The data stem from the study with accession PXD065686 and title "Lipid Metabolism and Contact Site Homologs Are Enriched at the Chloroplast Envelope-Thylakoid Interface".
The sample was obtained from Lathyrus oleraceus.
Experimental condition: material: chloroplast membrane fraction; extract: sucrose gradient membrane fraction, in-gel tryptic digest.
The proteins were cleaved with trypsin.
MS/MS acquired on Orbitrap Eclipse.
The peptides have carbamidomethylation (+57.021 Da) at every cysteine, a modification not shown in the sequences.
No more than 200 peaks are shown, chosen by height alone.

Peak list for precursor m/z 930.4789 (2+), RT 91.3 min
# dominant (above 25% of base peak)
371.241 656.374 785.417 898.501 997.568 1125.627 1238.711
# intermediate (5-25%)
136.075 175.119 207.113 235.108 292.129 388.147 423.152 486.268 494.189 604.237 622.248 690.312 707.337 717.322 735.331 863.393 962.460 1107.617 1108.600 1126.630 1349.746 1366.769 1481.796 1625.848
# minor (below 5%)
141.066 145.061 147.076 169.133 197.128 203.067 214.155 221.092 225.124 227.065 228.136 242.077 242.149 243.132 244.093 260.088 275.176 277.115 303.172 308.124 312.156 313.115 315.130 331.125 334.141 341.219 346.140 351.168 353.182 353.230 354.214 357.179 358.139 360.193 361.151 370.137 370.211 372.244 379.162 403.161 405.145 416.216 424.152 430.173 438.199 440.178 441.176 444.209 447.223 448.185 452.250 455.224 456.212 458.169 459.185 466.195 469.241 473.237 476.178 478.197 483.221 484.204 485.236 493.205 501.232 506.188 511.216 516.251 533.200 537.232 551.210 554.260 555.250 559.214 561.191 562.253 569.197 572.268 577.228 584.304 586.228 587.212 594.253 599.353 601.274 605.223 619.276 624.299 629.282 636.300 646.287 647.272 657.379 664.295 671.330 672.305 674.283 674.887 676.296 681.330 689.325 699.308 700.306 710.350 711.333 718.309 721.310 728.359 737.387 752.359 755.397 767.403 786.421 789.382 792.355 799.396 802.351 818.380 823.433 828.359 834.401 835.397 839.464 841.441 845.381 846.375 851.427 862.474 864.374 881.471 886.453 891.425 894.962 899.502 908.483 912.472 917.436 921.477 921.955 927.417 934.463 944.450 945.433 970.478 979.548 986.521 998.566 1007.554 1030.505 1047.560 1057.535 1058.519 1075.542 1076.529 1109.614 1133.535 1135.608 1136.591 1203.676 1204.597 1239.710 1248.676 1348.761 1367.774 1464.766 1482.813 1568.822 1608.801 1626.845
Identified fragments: 1125.627 is y10+, 898.501 is y8+, 371.241 is y3+, 997.568 is y9+, 1238.711 is y11+, 656.374 is y6+, 785.417 is y7+, 207.113 is a2+, 1108.600 is y10-NH3+, 1366.769 is y12+, 486.268 is y4+, 735.331 is b7+, 1481.796 is y13+, 622.248 is b6+, 136.075 is immonium Y, 1107.617 is y10-H2O+, 962.460 is b9+, 1625.848 is y15+, 863.393 is b8+, 604.237 is b6-H2O+, 175.119 is y1+, 1126.630 is y10+ M+1, 235.108 is b2+, 707.337 is a7+, 388.147 is int GSDQ, 717.322 is b7-H2O+, 1349.746 is y12-NH3+, 292.129 is b3+, 494.189 is b5+, 423.152 is int YGSD, 605.223 is b6-NH3+, 244.093 is int DQ, 476.178 is b5-H2O+, 331.125 is int SDQ, 899.502 is y8+ M+1, 354.214 is y3-NH3+, 599.353 is y5+, 845.381 is b8-H2O+, 466.195 is a5+, 767.403 is y7-H2O+, 945.433 is b9-NH3+, 718.309 is b7-NH3+, 1239.710 is y11+ M+1, 1568.822 is y14+, 379.162 is b4+, 944.450 is b9-H2O+, 242.077 is int GSD-H2O, 998.566 is y9+ M+1, 1075.542 is b10+, 242.149 is int QI, 357.179 is int DQI, 260.088 is int GSD, 372.244 is y3+ M+1, 361.151 is b4-H2O+, 197.128 is int PV, 353.230 is y3-H2O+, 657.379 is y6+ M+1, 594.253 is a6+, 308.124 is int YGS, 786.421 is y7+ M+1, 341.219 is int IQV, 444.209 is int SDQI, 214.155 is int QI-CO, 1348.761 is y12-H2O+, 469.241 is y4-NH3+, 921.477 is prec-H2O++, 351.168 is a4+, 312.156 is int DPV, 1057.535 is b10-H2O+, 370.211 is int QIQ, 894.962 is y16++, 1367.774 is y12+ M+1, 313.115 is int SDQ-H2O, 881.471 is y8-NH3+, 1058.519 is b10-NH3+, 203.067 is int SD, 1464.766 is y13-NH3+, 221.092 is int YG, 145.061 is int GS, 485.236 is int DQIQ, 674.887 is y12-H2O++, 228.136 is int QV, 243.132 is int LE, 424.152 is int YGSD M+1, 835.397 is a8+, 886.453 is y16-NH3++, 169.133 is int PV-CO, 1626.845 is y15+ M+1, 225.124 is int LE-H2O, 934.463 is a9+
Putative IDs:
- AYGSDQIQVLEGLDPVR: confident, 99%
Modified residues: none
Molecular formula: C81H130N22O28
Error: +0.4 ppm
Backbone bonds with an ion: 15 of 16
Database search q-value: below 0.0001
Measured neutral mass: 1858.943 Da